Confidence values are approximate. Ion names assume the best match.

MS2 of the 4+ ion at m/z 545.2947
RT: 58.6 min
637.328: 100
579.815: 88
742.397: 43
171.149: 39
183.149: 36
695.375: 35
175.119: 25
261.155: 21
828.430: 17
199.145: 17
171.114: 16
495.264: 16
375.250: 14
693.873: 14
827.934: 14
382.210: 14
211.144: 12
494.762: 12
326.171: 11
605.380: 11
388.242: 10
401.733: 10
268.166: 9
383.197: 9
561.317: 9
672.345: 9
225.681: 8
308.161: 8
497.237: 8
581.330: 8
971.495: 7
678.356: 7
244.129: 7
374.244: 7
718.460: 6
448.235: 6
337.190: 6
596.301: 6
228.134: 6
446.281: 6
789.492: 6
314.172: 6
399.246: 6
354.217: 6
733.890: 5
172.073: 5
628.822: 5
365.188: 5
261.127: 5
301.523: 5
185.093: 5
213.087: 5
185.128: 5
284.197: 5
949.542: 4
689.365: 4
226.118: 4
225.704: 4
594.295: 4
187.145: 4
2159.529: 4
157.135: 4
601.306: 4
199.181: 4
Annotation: {"157.14": "int IA-CO", "171.11": "int LG", "171.15": "a2", "172.07": "int GN", "175.12": "y1", "183.15": "int PL-CO", "185.09": "int DP-CO", "185.13": "int IA", "199.15": "b2", "211.14": "int PL", "213.09": "int DP", "228.13": "int GLG", "268.17": "int PLG", "314.17": "b3", "326.17": "int DPL", "382.21": "int PLGN", "388.24": "y3", "401.73": "y7²⁺", "494.76": "y9²⁺", "495.26": "y14³⁺", "579.82": "y11²⁺", "581.33": "b6", "601.31": "y5-NH3", "628.82": "y12-NH3²⁺", "637.33": "y12²⁺", "672.35": "y6-NH3", "678.36": "b7-NH3", "689.37": "y6", "693.87": "y13²⁺", "695.38": "b7", "733.89": "y14-NH3²⁺", "742.40": "y14²⁺", "827.93": "y16²⁺", "828.43": "y16²⁺ 13C", "971.50": "y9-NH3"}
First choice: VVDPLGNPIDGLGEIATEGRR - 99%
PTMs: none
Molecular formula: C93H156N28O32
Monoisotopic mass: 2177.1440 Da
Precursor error: +2.6 ppm
Protein match: ATP synthase subunit alpha (atpA, A0ABY6IC07)
Taxon: Streptomyces peucetius
Measured neutral mass: 2177.150 Da

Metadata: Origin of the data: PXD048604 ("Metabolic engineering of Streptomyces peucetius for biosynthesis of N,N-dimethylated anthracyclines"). The sample analysed here came from Streptomyces peucetius subsp. caesius. The peptides come from proteins digested with trypsin. The mass spectrometer used was Q Exactive HF, with HCD as the fragmentation method.